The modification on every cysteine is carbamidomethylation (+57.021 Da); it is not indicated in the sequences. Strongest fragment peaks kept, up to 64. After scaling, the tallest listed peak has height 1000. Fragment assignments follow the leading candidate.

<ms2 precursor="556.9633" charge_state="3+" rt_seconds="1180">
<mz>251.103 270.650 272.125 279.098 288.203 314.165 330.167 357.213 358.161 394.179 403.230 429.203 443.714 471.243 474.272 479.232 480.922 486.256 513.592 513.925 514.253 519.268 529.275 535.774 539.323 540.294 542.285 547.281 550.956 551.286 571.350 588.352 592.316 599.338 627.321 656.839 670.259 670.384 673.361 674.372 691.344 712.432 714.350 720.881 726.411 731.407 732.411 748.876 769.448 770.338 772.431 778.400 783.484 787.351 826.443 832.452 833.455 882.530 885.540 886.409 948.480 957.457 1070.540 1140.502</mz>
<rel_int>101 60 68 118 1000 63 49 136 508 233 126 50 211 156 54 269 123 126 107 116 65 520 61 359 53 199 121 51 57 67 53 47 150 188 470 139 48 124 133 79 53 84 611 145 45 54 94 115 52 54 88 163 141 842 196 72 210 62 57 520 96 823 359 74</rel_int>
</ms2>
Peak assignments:
288.20 → y2 +LR
403.23 → y3 +D
540.29 → y4 +H
270.65 → y4 2+
627.32 → y5 +S
314.17 → y5 2+
787.35 → y6 +C
394.18 → y6 2+
443.71 → y7 2+ +V
957.46 → y8 +A
479.23 → y8 2+
1070.54 → y9 +I
535.77 → y9 2+
592.32 → y10 2+ +I
656.84 → y11 2+ +E
714.35 → y12 2+ +D
778.40 → y13 2+ +K
519.27 → y13 3+
357.21 → b3 +LKD
486.26 → b4 +E
599.34 → b5 +I
882.53 → b8 +IAV
691.34 → b12 2+
550.96 → parent-H2O 3+
551.29 → parent-NH3 3+
358.16 → DEI internal
471.24 → DEII internal
ID: LKDEIIAVCSHDLR
Conf.: confident
PTMs: only the fixed ones
Molecular formula: C71H121N21O23S
Precursor mass error: +0.9 ppm
Protein match: histidine kinase (MXAN_4640, Q1D3G7)
Position in protein: 326-339
Measured neutral mass: 1667.868 Da
Order taken from the database: L13-R14

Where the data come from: Source organism: Myxococcus xanthus DK 1622. The sample: strain: DK1622 background; material: cells. The proteins had been digested by trypsin. Instrument: Orbitrap Exploris 480, HCD.